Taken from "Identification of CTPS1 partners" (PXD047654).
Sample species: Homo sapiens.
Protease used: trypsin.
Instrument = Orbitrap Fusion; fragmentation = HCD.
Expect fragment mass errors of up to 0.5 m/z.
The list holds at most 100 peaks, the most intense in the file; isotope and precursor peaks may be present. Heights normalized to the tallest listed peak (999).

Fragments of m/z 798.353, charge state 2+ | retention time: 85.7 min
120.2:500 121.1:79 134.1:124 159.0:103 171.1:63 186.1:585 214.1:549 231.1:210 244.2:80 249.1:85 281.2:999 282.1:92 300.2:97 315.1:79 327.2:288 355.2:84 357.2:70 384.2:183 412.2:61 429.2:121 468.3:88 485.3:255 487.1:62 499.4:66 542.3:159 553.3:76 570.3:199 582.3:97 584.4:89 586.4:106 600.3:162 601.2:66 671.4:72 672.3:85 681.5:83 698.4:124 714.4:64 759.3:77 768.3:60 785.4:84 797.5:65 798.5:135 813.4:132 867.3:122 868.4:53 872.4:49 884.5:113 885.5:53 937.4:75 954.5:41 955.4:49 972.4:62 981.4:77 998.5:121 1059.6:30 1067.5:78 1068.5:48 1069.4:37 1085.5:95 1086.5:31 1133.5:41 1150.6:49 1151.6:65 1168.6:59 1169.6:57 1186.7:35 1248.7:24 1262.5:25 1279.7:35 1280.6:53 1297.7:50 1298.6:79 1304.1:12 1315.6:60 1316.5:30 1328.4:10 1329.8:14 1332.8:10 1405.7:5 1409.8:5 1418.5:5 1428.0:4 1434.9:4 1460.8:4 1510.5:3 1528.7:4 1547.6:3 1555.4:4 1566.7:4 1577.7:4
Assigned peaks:
- 134.1: y1 +D
- 281.2: y2 +F
- 214.1: b2 +NV
- 327.2: b3 +L
- 384.2: b4 +G
- 570.3: b5 +W
- 698.4: b6 +Q
- 813.4: b7 +D
- 884.5: b8 +A
- 998.5: b9 +N
- 1085.5: b10 +S
- 1186.7: b11 +T
- 1315.6: b12 +E
- 553.3: b5-NH3
- 681.5: b6-NH3
- 867.3: b8-NH3
- 981.4: b9-NH3
- 1067.5: b10-H2O
- 1168.6: b11-H2O
- 1297.7: b12-H2O
- 1298.6: b12-NH3
- 186.1: a2
- 542.3: a5
- 785.4: a7
- 120.2: immonium F
- 159.0: immonium W
- 868.4: b8-NH3 isotope
- 885.5: b8 isotope
- 1086.5: b10 isotope
- 1316.5: b12 isotope
Putative IDs: {"NVLGWQDANSTEFD": "firm, 99%"}
Monoisotopic mass: 1594.6900 Da
Explained intensity: 60%
Cleavages seen: 12 of 13
Taxon: Homo sapiens